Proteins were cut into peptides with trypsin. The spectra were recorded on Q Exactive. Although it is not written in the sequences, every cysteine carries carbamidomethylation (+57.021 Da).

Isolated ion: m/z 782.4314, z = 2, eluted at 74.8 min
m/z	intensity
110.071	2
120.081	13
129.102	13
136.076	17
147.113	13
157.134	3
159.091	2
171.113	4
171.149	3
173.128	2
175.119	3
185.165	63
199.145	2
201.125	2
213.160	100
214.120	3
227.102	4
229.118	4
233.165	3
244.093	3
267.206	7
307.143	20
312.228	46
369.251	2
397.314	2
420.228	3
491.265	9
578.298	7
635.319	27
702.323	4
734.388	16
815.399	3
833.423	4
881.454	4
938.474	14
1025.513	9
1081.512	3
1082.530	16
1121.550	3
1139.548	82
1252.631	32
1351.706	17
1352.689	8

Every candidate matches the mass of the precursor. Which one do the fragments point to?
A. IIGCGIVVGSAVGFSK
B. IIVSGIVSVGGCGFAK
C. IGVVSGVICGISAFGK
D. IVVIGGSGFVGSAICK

Candidate D.

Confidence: very strong
Fragment annotation: 147.113 -> y1 | 307.143 -> y2 | 420.228 -> y3 | 491.265 -> y4 | 578.298 -> y5 | 635.319 -> y6 | 734.388 -> y7 | 881.454 -> y8 | 938.474 -> y9 | 1025.513 -> y10 | 1082.530 -> y11 | 1139.548 -> y12 | 1252.631 -> y13 | 1351.706 -> y14 | 213.160 -> b2 | 312.228 -> b3 | 129.102 -> y1-H2O | 1121.550 -> y12-H2O | 185.165 -> a2 | 171.113 -> int(IG) | 171.149 -> int(VV-CO) | 199.145 -> int(VV) | 369.251 -> int(VVIG) | 120.081 -> Imm-F